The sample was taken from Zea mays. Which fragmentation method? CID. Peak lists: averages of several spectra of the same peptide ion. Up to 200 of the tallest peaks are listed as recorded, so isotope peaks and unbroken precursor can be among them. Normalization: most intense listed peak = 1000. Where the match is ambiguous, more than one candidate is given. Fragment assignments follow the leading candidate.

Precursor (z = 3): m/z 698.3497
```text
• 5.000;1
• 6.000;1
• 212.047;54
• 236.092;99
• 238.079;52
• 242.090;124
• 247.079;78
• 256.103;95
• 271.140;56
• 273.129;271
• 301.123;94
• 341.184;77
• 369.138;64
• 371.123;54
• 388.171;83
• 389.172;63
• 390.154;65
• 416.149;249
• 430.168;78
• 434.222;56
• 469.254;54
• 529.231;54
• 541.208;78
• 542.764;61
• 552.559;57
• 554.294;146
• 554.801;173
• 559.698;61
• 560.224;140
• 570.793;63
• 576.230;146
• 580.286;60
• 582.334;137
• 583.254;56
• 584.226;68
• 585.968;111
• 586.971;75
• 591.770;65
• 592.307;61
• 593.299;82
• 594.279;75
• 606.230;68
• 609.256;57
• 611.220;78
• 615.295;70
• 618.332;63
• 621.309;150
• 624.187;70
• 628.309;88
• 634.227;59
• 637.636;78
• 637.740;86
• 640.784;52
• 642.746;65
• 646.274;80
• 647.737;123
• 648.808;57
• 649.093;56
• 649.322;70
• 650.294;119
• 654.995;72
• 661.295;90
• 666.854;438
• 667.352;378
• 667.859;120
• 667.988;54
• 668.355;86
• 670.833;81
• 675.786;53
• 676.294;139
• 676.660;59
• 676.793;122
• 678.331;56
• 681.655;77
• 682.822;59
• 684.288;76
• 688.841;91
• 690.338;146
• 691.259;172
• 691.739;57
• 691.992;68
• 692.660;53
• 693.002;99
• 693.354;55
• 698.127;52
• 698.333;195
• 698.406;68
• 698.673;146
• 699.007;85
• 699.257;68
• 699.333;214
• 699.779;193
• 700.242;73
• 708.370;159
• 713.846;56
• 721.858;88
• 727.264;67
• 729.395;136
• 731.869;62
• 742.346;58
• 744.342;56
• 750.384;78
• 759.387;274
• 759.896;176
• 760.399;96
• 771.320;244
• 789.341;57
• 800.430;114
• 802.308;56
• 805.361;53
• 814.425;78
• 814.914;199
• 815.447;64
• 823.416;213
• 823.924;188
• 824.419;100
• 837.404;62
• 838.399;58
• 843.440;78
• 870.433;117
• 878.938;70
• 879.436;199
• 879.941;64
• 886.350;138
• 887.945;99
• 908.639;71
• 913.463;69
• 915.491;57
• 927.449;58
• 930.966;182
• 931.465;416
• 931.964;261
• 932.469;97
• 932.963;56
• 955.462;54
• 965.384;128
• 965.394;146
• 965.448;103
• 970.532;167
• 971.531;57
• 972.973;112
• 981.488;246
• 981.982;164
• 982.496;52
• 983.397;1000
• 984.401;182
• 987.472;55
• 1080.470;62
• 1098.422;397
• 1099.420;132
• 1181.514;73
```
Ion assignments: 341.184 [y3 +HGK], 469.254 [y4 +Q], 582.334 [y5 +I], 729.395 [y6 +F], 800.430 [y7 +A], 970.532 [y9 +GL], 554.294 [y10^2 +H], 618.332 [y11^2 +Q], 666.854 [y12^2 +P], 759.387 [y14^2 +GQ], 823.416 [y15^2 +Q], 930.966 [y17^2 +SQ], 981.488 [y18^2 +T], 576.230 [b5], 682.822 [b13^2], 814.914 [y15-NH3^2], 878.938 [y16-NH3^2], 972.973 [y18-NH3^2], 430.168 [b4-H2O], 965.448 [b18-NH3^2], 692.660 [precursor-NH3^3], 698.333 [precursor^3], 554.801 [y10^2 iso1], 667.352 [y12^2 iso1], 667.859 [y12^2 iso2], 668.355 [y12^2 iso3], 693.002 [precursor-NH3^3 iso1], 698.673 [precursor^3 iso1], 699.007 [precursor^3 iso2], 759.896 [y14^2 iso1], 760.399 [y14^2 iso2], 823.924 [y15^2 iso1], 824.419 [y15^2 iso2], 971.531 [y9 iso1], 981.982 [y18^2 iso1], 982.496 [y18^2 iso2]
Candidates, best first:
- MTSQQGQPQHGLAFIQHGK (0.99)
Mods: none | Molecular formula: C90H141N29O27S | Monoisotopic mass: 2092.0272 Da | Share of listed intensity explained: 31% | Stretches of unproven order: S3-Q4, G6-Q7, G11-L12, H17-K19